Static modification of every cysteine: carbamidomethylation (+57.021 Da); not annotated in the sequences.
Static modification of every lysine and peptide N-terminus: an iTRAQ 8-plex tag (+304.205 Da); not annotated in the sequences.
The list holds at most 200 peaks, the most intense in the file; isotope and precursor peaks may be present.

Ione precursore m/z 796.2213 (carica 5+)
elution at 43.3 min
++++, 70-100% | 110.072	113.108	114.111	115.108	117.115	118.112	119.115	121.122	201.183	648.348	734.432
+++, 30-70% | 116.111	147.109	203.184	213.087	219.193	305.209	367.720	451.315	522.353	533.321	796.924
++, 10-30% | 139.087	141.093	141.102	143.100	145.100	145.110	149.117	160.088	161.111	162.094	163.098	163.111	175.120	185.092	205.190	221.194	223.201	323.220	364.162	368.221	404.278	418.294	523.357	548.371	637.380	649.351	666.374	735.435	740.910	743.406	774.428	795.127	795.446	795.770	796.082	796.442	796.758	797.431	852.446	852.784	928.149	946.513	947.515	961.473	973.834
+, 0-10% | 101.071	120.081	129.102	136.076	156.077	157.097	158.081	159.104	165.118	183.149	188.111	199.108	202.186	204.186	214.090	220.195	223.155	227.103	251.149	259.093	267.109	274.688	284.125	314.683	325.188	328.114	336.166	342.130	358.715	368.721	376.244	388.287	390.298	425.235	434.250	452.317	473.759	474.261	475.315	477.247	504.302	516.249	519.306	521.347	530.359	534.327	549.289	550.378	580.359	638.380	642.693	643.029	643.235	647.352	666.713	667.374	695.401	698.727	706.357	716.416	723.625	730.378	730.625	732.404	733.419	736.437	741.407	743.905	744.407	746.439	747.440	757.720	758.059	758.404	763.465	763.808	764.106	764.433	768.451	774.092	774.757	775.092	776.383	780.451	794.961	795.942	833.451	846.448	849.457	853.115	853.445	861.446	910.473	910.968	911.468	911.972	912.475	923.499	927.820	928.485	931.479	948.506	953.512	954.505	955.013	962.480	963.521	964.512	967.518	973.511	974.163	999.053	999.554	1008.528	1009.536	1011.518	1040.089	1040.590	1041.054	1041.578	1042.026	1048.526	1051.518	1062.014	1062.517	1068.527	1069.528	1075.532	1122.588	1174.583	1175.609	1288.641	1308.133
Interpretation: IDDPTDSKPEDWDKPEHIPDPDAK
Conf.: 99%
Lower-ranked matches: none
Modifications: only the fixed ones | Monoisotopic mass: 3976.0777 Da | Error: -1.9 ppm | Explained intensity: 54% | Bonds covered: 17 of 23 | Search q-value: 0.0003 | Taxon: Homo sapiens | Precursor neutral mass: 3976.070 Da
Fragment ions: 451.315 is y1 +K, 522.353 is y2 +A, 637.380 is y3 +D, 734.432 is y4 +P, 367.720 is y4^2+, 849.457 is y5 +D, 425.235 is y5^2+, 946.513 is y6 +P, 473.759 is y6^2+, 418.294 is b1 +I, 533.321 is b2 +D, 648.348 is b3 +D, 846.448 is b5 +PT, 961.473 is b6 +D, 740.910 is b8^2+ +SK, 911.468 is b11^2+ +PED, 1062.014 is b13^2+ +WD, 852.446 is b14^3+ +K, 927.820 is b16^3+ +PE, 973.511 is b17^3+ +H, 716.416 is y4-H2O, 358.715 is y4-H2O^2+, 1041.578 is y7-H2O, 390.298 is a1, 284.125 is int. PDA, 328.114 is int. DDP, 342.130 is int. PED, 364.162 is int. PEH, 477.247 is int. PEHI, 643.235 is int. PEDWD, 774.428 is int. KPED, 1075.532 is int. PEDWDK, 110.072 is immonium H, 305.209 is cleaved tag, 113.108 is reporter ion, 114.111 is reporter ion, 115.108 is reporter ion, 116.111 is reporter ion, 117.115 is reporter ion, 118.112 is reporter ion, 119.115 is reporter ion, 121.122 is reporter ion, 368.221 is y4^2+ isotope, 368.721 is y4^2+ 2nd isotope, 452.317 is y1 isotope, 474.261 is y6^2+ isotope, 523.357 is y2 isotope, 534.327 is b2 isotope, 638.380 is y3 isotope, 649.351 is b3 isotope, 735.435 is y4 isotope, 736.437 is y4 2nd isotope, 741.407 is b8^2+ isotope, 852.784 is b14^3+ isotope, 853.115 is b14^3+ 2nd isotope, 853.445 is b14^3+ 3rd isotope, 911.972 is b11^2+ isotope, 912.475 is b11^2+ 2nd isotope, 928.149 is b16^3+ isotope, 928.485 is b16^3+ 2nd isotope, 947.515 is y6 isotope, 962.480 is b6 isotope, 1062.517 is b13^2+ isotope

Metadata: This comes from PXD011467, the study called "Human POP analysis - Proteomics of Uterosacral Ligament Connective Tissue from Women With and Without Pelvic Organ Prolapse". Origin (species): Homo sapiens. The sample: material: uterosacral ligament connective tissue. Digested with trypsin. Spectra were acquired on Q Exactive.